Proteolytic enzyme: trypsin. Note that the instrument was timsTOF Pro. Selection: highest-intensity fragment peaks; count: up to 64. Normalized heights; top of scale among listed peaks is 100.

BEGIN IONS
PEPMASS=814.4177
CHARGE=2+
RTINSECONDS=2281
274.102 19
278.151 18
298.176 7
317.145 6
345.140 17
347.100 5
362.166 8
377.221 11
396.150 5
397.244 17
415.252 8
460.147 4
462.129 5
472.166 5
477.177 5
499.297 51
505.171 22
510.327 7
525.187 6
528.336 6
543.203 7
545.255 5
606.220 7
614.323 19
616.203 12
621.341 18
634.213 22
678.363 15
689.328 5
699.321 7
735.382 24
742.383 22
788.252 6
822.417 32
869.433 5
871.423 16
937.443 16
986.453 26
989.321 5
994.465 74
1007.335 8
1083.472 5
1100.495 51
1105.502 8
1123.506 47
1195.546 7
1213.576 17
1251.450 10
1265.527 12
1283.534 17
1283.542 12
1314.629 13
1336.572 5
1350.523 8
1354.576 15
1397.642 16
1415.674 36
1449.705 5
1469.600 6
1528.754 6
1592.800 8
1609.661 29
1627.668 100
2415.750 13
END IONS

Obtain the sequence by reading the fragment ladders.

The 2+ precursor ion, m/z 814.4177, has neutral mass 1626.821 Da.

y ladder from the C-terminus, baseline water + proton = 19.018:
y? 499.297: +480.279 = residues not identified by this step
y? 614.323: +115.026 = D
y? 742.383: +128.060 = Q
y? 871.423: +129.040 = E
y? 986.453: +115.030 = D
y? 1100.495: +114.042 = N
y? 1213.576: +113.081 = L/I
y? 1314.629: +101.053 = T
y? 1415.674: +101.045 = T
y? 1528.754: +113.080 = L/I
Taking the last y ion from MH+ leaves 99.07 = V

b series from the N-terminal end, starting value H+ (1.007):
b? 415.252: +414.245 = residues not identified by this step
b? 528.336: +113.084 = L/I

The steps fix VLTTLNDEQD<gap 480.279>, where a mass stands for residues that they leave open. Mass does not tell L from I, so L stands for either.

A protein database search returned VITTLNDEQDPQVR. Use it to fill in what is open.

480.279: PQVR, 480.281 by calculation
Total: 1626.821 Da calculated, 1626.821 Da from the precursor.

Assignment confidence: near certain
Labelled peaks: 499.297 = y4+, 1100.495 = y9+, 1415.674 = y12+, 986.453 = y8+, 742.383 = y6+, 614.323 = y5+, 397.244 = b4-H2O+, 1213.576 = y10+, 871.423 = y7+, 1314.629 = y11+, 415.252 = b4+, 510.327 = b5-H2O+, 1528.754 = y13+, 528.336 = b5+, 1083.472 = y9-NH3+